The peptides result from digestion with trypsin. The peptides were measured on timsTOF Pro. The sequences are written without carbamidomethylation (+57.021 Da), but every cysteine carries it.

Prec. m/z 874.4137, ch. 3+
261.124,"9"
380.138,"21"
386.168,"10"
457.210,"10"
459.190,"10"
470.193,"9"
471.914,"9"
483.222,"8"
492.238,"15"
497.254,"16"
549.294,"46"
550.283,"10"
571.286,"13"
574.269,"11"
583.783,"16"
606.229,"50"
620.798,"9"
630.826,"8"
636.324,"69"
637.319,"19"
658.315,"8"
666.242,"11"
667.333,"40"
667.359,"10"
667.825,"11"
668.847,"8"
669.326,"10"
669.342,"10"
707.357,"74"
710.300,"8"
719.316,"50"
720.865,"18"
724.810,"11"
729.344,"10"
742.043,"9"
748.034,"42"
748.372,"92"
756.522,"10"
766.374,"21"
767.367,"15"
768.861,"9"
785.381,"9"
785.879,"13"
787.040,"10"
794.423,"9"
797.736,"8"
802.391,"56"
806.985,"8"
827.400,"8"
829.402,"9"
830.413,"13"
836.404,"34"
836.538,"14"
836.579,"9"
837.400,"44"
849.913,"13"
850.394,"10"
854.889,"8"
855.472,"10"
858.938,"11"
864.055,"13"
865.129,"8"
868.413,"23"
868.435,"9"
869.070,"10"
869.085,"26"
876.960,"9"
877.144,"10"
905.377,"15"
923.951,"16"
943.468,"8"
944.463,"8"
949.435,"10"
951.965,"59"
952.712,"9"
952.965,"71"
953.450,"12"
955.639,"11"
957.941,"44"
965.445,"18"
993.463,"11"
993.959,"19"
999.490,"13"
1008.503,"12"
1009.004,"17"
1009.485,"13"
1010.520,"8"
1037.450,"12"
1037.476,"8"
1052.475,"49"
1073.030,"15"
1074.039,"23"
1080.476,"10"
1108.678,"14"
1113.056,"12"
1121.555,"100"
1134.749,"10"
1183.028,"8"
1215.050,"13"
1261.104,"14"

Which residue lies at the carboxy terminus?
The residue is arginine (R).

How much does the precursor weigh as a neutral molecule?
2620.219 Da = 3 × (m/z − 1.00728).

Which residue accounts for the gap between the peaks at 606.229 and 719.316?
Peak-to-peak difference 113.087; matches leucine or isoleucine (L/I), residue mass 113.084.

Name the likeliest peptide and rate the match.
- TDYPEIGEGKPTPALSEEASSSSIR (99%)

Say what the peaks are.
549.294 is y5; 636.324 is y6; 707.357 is y7; 836.404 is y8; 965.445 is y9; 483.222 is y9^2+; 1052.475 is y10; 667.333 is y13^2+; 766.374 is y15^2+; 830.413 is y16^2+; 858.938 is y17^2+; 951.965 is y19^2+; 1008.503 is y20^2+; 1073.030 is y21^2+; 1121.555 is y22^2+; 748.034 is y22^3+; 802.391 is y23^3+; 380.138 is b3; 606.229 is b5; 719.316 is b6; 905.377 is b8; 785.381 is b15^2+; 957.941 is b18^2+; 993.463 is b19^2+; 1080.476 is b21^2+; 574.269 is y11-18^2+; 658.315 is y13-18^2+; 999.490 is y20-18^2+; 1113.056 is y22-17^2+; 459.190 is b4-18; 949.435 is b18-17^2+; 1215.050 is b24-18^2+; 868.413 is precursor-18^3+; 748.372 is y22^3+ isotope; 785.879 is b15^2+ isotope; 993.959 is b19^2+ isotope; 1009.004 is y20^2+ isotope